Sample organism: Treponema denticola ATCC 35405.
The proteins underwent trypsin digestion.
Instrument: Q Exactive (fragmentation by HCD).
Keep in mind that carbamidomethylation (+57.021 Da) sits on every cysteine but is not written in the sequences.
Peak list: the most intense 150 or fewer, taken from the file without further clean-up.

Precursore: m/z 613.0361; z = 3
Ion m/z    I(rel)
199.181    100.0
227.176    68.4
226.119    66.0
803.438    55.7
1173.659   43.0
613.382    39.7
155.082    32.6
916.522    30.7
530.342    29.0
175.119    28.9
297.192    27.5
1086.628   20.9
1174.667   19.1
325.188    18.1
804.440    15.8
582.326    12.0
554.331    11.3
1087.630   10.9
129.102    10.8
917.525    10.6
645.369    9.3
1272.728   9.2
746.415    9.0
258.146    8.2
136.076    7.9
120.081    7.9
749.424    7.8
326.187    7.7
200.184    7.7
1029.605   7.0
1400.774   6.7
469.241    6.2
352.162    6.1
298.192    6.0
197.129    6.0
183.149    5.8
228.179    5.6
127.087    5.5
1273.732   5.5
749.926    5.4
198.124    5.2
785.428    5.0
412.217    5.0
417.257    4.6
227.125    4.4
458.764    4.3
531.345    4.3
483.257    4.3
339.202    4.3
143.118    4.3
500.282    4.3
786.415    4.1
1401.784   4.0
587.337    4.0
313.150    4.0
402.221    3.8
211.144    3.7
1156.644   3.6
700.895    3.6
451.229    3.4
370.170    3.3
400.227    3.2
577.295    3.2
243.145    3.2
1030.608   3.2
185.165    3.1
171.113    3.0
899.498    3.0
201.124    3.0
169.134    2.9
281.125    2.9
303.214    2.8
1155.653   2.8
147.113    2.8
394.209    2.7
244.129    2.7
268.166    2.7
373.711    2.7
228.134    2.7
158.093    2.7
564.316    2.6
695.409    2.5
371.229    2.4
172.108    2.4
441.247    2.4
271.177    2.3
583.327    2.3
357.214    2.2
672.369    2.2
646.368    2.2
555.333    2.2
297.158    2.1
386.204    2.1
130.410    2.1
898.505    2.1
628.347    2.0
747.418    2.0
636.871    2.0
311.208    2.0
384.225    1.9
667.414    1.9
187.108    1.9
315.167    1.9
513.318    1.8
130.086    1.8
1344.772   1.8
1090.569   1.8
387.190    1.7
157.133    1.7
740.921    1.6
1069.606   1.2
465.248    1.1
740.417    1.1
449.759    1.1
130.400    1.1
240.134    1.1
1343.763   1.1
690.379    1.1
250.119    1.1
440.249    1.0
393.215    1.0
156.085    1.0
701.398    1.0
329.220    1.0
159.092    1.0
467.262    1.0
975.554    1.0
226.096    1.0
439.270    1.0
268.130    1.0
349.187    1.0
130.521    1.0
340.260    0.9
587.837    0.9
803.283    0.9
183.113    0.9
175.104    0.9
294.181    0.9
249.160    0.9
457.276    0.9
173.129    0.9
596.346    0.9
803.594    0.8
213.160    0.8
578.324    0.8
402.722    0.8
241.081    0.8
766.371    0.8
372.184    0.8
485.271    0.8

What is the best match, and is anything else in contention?
LIIPGAVSGLLGTDLNKR
Probability: 99%

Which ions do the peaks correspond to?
{"175.119": "y1", "303.214": "y2", "417.257": "y3", "530.342": "y4", "645.369": "y5", "746.415": "y6", "373.711": "y6^2", "803.438": "y7", "402.221": "y7^2", "916.522": "y8", "458.764": "y8^2", "1029.605": "y9", "1086.628": "y10", "1173.659": "y11", "587.337": "y11^2", "1272.728": "y12", "636.871": "y12^2", "1343.763": "y13", "1400.774": "y14", "700.895": "y14^2", "749.424": "y15^2", "227.176": "b2", "340.260": "b3", "158.093": "y1-17", "400.227": "y3-17", "513.318": "y4-17", "628.347": "y5-17", "785.428": "y7-18", "786.415": "y7-17", "393.215": "y7-18^2", "898.505": "y8-18", "899.498": "y8-17", "449.759": "y8-18^2", "1069.606": "y10-17", "1155.653": "y11-18", "578.324": "y11-18^2", "740.417": "y15-18^2", "199.181": "a2", "127.087": "int(PG-28)", "143.118": "int(AV-28)", "155.082": "int(PG)", "171.113": "int(AV)", "183.149": "int(IP-28)", "187.108": "int(VS)", "211.144": "int(IP)", "226.119": "int(PGA)", "228.134": "int(LN)", "240.134": "int(AVS-18)", "243.145": "int(NK)", "244.129": "int(VSG)", "258.146": "int(AVS)", "268.166": "int(IPG)", "315.167": "int(GAVS)", "325.188": "int(PGAV)", "339.202": "int(IPGA)", "357.214": "int(VSGL)", "371.229": "int(SGLL)", "387.190": "int(LGTD)", "412.217": "int(PGAVS)", "469.241": "int(PGAVSG)", "156.085": "int(PG) iso1", "200.184": "a2 iso1", "227.125": "int(PGA) iso1", "228.179": "b2 iso1", "402.722": "y7^2 iso1", "531.345": "y4 iso1", "587.837": "y11^2 iso1", "646.368": "y5 iso1", "701.398": "y14^2 iso1", "740.921": "y15-18^2 iso1", "747.418": "y6 iso1", "749.926": "y15^2 iso1", "804.440": "y7 iso1", "917.525": "y8 iso1", "1030.608": "y9 iso1", "1087.630": "y10 iso1", "1174.667": "y11 iso1", "1273.732": "y12 iso1", "1401.784": "y14 iso1"}

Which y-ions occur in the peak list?
y1, y2, y3, y4, y5, y6, y7, y8, y9, y10, y11, y12, y13, y14 and y15.

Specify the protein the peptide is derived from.
Oligopeptide/dipeptide ABC transporter, permease protein (TDE_1074, Q73NS8), residues 232 to 249.

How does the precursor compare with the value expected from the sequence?
The error is +1.7 ppm, given a calculated m/z of 613.0350.